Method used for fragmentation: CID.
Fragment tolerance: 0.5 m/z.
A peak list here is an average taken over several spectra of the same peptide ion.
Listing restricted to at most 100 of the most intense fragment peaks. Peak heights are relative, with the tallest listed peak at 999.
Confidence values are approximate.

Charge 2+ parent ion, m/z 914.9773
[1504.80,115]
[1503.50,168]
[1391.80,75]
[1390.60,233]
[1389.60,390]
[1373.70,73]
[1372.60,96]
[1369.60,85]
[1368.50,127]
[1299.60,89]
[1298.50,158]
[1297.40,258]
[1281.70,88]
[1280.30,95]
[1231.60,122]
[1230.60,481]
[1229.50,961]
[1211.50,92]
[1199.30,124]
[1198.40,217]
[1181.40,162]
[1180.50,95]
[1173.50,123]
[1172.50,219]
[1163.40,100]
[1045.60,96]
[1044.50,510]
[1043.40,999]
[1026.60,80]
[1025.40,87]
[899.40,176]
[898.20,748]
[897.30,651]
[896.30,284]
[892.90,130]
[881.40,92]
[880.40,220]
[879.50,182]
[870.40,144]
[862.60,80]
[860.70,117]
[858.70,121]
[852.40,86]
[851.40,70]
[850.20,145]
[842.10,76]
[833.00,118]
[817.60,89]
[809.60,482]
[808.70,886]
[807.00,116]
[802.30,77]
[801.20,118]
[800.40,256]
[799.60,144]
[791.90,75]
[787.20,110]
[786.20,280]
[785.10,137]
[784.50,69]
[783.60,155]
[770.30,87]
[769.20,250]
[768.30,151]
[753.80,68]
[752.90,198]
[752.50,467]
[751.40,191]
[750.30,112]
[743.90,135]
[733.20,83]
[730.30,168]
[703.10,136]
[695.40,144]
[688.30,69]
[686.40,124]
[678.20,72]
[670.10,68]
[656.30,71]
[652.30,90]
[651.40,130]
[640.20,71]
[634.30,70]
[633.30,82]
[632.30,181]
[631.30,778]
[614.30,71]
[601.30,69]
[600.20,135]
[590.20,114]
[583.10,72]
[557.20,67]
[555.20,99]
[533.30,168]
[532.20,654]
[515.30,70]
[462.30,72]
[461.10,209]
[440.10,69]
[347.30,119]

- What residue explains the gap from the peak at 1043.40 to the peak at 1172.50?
  It works out to 129.10, which fits glutamate (E) (residue mass 129.04).

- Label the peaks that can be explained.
  - y4, 461.10
- y5, 532.20
- y6, 631.30
- y7, 730.30
- y10, 1043.40
- y11, 1172.50
- y12, 1229.50
- y13, 1389.60
- y13^2, 695.40
- y14, 1503.50
- y14^2, 752.50
- y15^2, 808.70
- b4, 440.10
- b5, 600.20
- b7, 786.20
- b11, 1198.40
- b13, 1368.50
- y6-NH3, 614.30
- y10-H2O, 1025.40
- y12-H2O, 1211.50
- b5-NH3, 583.10
- b6-NH3, 640.20
- b7-H2O, 768.30
- b7-NH3, 769.20
- b8-H2O, 897.30
- b11-H2O, 1180.50
- b11-NH3, 1181.40
- y4 M+1, 462.30
- y5 M+1, 533.30
- b5 M+1, 601.30
- y6 M+1, 632.30
- b7-NH3 M+1, 770.30
- b7 M+1, 787.20
- y10 M+1, 1044.50
- y11 M+1, 1173.50
- b11 M+1, 1199.30
- y12 M+1, 1230.60
- b13 M+1, 1369.60
- y13 M+1, 1390.60

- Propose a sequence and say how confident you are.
  1) IVLNC[Carbamidomethyl]GEEPSVVANTVK (confidence 99%)